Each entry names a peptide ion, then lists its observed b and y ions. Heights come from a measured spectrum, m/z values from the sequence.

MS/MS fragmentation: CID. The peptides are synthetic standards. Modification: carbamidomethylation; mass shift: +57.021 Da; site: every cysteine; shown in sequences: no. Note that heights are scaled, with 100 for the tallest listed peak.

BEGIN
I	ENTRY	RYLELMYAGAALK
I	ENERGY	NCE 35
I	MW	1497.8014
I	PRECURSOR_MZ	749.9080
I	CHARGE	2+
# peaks
260.197  15 <y2>
265.668  1 <y6(2+)>
320.172  1 <b2>
331.234  12 <y3>
347.200  1 <y7(2+)>
402.271  5 <y4>
412.720  1 <y8(2+)>
433.256  6 <b3>
459.293  19 <y5>
485.247  14 <b7(2+)>
520.765  19 <b8(2+)>
530.330  19 <y6>
533.784  1 <y10(2+)>
549.276  47 <b9(2+)>
562.298  31 <b4>
584.795  45 <b10(2+)>
590.326  4 <y11(2+)>
620.313  10 <b11(2+)>
671.857  3 <y12(2+)>
675.382  19 <b5>
693.393  24 <y7>
806.423  41 <b6>
824.433  13 <y8>
937.518  19 <y9>
969.486  32 <b7>
1040.523  36 <b8>
1066.560  4 <y10>
1097.545  32 <b9>
1168.582  43 <b10>
1179.644  3 <y11>
1239.619  100 <b11>
1342.708  9 <y12>
1352.703  71 <b12>
END

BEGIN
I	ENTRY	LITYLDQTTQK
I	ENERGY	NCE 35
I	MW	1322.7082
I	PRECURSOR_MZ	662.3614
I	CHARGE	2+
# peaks
227.175  16 <b2>
275.171  3 <y2>
328.223  14 <b3>
376.219  17 <y3>
417.222  1 <y7(2+)>
477.267  24 <y4>
491.286  16 <b4>
498.753  2 <y8(2+)>
549.277  63 <y9(2+)>
604.370  23 <b5>
605.325  27 <y5>
719.397  11 <b6>
720.352  81 <y6>
833.436  56 <y7>
847.456  12 <b7>
948.504  11 <b8>
996.500  36 <y8>
1049.551  4 <b9>
1097.547  100 <y9>
1177.610  8 <b10>
1210.631  1 <y10>
END

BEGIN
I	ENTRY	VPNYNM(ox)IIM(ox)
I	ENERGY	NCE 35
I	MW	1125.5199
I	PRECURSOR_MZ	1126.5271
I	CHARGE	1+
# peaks
392.221  2 <y3>
474.235  4 <b4>
539.257  6 <y4>
588.278  11 <b5>
653.300  10 <y5>
735.313  18 <b6>
816.363  7 <y6>
848.397  60 <b7>
930.406  12 <y7>
961.481  100 <b8>
1027.459  15 <y8>
END

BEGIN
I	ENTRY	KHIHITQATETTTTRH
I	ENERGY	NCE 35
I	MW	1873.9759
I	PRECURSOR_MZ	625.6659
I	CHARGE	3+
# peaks
207.116  1 <y3(2+)>
257.640  1 <y4(2+)>
266.161  5 <b2>
308.164  2 <y5(2+)>
312.178  2 <y2>
315.198  1 <b5(2+)>
358.688  8 <y6(2+)>
365.722  3 <b6(2+)>
379.245  8 <b3>
413.226  11 <y3>
423.209  3 <y7(2+)>
429.751  7 <b7(2+)>
465.269  18 <b8(2+)>
473.733  6 <y8(2+)>
509.252  5 <y9(2+)>
514.273  30 <y4>
515.793  20 <b9(2+)>
516.304  20 <b4>
573.281  4 <y10(2+)>
580.315  30 <b10(2+)>
615.321  41 <y5>
629.388  3 <b5>
630.838  3 <b11(2+)>
680.347  12 <y12(2+)>
681.362  17 <b12(2+)>
716.369  40 <y6>
730.436  6 <b6>
731.886  7 <b13(2+)>
748.876  63 <y13(2+)>
782.410  5 <b14(2+)>
805.418  59 <y14(2+)>
845.411  19 <y7>
858.494  11 <b7>
860.460  82 <b15(2+)>
873.948  100 <y15(2+)>
929.532  7 <b8>
946.459  13 <y8>
1017.496  5 <y9>
1030.579  4 <b9>
1145.555  1 <y10>
1159.622  3 <b10>
1246.602  2 <y11>
1260.670  1 <b11>
1359.686  1 <y12>
1496.745  1 <y13>
END

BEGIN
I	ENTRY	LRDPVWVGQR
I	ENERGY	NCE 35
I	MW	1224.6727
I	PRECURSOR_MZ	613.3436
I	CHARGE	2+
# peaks
175.119  2 <y1>
270.192  9 <b2>
291.174  1 <b5(2+)>
303.178  1 <y2>
323.177  1 <y5(2+)>
360.199  6 <y3>
384.214  1 <b6(2+)>
385.219  54 <b3>
421.238  1 <y7(2+)>
433.748  1 <b7(2+)>
459.267  7 <y4>
462.259  1 <b8(2+)>
478.751  1 <y8(2+)>
482.272  3 <b4>
526.288  2 <b9(2+)>
556.802  7 <y9(2+)>
581.341  35 <b5>
645.347  9 <y5>
744.415  3 <y6>
767.420  9 <b6>
841.468  100 <y7>
866.488  11 <b7>
923.510  5 <b8>
956.495  18 <y8>
1051.568  10 <b9>
END

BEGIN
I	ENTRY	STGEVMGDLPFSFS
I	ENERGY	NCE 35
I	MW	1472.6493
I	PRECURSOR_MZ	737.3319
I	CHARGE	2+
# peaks
246.108  1 <b3>
253.118  6 <y2>
340.150  5 <y3>
375.151  7 <b4>
474.219  17 <b5>
487.219  3 <y4>
584.271  91 <y5>
605.260  42 <b6>
662.281  22 <b7>
697.356  35 <y6>
777.308  29 <b8>
812.383  6 <y7>
869.404  39 <y8>
890.392  100 <b9>
987.445  3 <b10>
1000.444  30 <y9>
1099.513  12 <y10>
1134.514  19 <b11>
1221.546  15 <b12>
1228.555  2 <y11>
1368.614  1 <b13>
END

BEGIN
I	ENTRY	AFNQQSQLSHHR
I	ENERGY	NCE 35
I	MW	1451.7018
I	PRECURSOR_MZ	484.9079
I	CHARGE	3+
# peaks
175.119  1 <y1>
219.113  13 <b2>
225.122  1 <y3(2+)>
268.638  1 <y4(2+)>
312.178  1 <y2>
325.180  1 <y5(2+)>
333.156  2 <b3>
389.209  1 <y6(2+)>
432.725  11 <y7(2+)>
449.237  2 <y3>
461.214  16 <b4>
496.755  8 <y8(2+)>
536.269  2 <y4>
560.784  15 <y9(2+)>
571.273  1 <b10(2+)>
589.273  2 <b5>
617.805  100 <y10(2+)>
639.802  2 <b11(2+)>
649.353  1 <y5>
676.305  1 <b6>
691.340  6 <y11(2+)>
777.411  1 <y6>
804.363  1 <b7>
864.443  1 <y7>
917.448  1 <b8>
992.502  1 <y8>
1004.480  1 <b9>
END

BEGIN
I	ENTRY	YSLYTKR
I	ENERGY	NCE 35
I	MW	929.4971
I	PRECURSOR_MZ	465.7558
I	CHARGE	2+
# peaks
175.119  11 <y1>
251.103  26 <b2>
284.166  3 <y4(2+)>
303.214  8 <y2>
340.708  63 <y5(2+)>
364.187  6 <b3>
378.700  1 <b6(2+)>
384.224  56 <y6(2+)>
404.262  44 <y3>
527.250  3 <b4>
567.325  100 <y4>
628.298  2 <b5>
680.409  85 <y5>
756.393  2 <b6>
767.441  26 <y6>
END